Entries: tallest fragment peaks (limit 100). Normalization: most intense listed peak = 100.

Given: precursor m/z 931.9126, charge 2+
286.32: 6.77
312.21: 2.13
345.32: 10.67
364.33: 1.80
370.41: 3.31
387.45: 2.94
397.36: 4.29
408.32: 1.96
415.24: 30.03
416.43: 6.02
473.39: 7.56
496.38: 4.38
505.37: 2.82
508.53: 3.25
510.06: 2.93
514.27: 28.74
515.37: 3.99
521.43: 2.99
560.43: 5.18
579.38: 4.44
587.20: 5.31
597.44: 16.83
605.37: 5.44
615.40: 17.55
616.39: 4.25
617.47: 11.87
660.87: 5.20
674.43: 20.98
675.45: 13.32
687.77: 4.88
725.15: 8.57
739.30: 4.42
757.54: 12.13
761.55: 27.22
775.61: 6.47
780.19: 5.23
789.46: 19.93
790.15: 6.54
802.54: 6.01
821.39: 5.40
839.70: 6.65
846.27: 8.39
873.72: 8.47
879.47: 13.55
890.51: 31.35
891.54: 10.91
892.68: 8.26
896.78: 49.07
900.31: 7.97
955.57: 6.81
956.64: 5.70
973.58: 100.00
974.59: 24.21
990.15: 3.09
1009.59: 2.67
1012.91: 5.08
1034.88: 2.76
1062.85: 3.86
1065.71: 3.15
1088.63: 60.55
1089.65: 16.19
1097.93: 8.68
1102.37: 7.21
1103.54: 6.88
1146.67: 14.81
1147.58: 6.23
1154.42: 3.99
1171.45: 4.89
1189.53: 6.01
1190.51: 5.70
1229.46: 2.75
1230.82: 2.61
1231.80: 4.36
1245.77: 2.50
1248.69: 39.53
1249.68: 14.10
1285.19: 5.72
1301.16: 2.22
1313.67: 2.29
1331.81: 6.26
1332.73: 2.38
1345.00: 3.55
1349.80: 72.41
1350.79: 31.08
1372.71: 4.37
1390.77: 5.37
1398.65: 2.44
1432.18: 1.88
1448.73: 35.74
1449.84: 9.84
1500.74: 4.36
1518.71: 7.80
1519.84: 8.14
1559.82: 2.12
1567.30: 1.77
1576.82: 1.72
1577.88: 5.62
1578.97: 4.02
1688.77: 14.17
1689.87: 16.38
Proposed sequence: (cam)-DLEVTC(cam)DPDSGGSQGLR, probability 0.50 or D(cam)LEVTC(cam)DPDSGGSQGLR, probability 0.35
The peaks do not settle the modification site.
Species: Homo sapiens
Annotated peaks (best match): 345.32 = y3, 473.39 = y4, 560.43 = y5, 617.47 = y6, 674.43 = y7, 761.55 = y8, 973.58 = y10, 1088.63 = y11, 1248.69 = y12, 1349.80 = y13, 1448.73 = y14, 725.15 = y14^2, 1577.88 = y15, 789.46 = y15^2, 846.27 = y16^2, 286.32 = b2, 415.24 = b3, 514.27 = b4, 615.40 = b5, 890.51 = b7, 1189.53 = b10, 1390.77 = b13, 1518.71 = b14, 1688.77 = b16, 955.57 = y10-H2O, 1559.82 = y15-H2O, 397.36 = b3-H2O, 496.38 = b4-H2O, 597.44 = b5-H2O, 757.54 = b6-H2O, 1372.71 = b13-H2O, 1500.74 = b14-H2O, 416.43 = b3 iso1, 515.37 = b4 iso1, 616.39 = b5 iso1, 891.54 = b7 iso1, 974.59 = y10 iso1, 1089.65 = y11 iso1, 1190.51 = b10 iso1, 1249.68 = y12 iso1, 1350.79 = y13 iso1, 1449.84 = y14 iso1, 1519.84 = b14 iso1, 1578.97 = y15 iso1, 1689.87 = b16 iso1

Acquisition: Species sampled: Homo sapiens. The sample: strain: MDA-MB-231; material: cells; extract: avidin pulldown of biotinylated proteins. Digestion was done with trypsin. Data were collected on LTQ Orbitrap Velos. Low-resolution MS/MS; allow 0.5 m/z on fragment masses.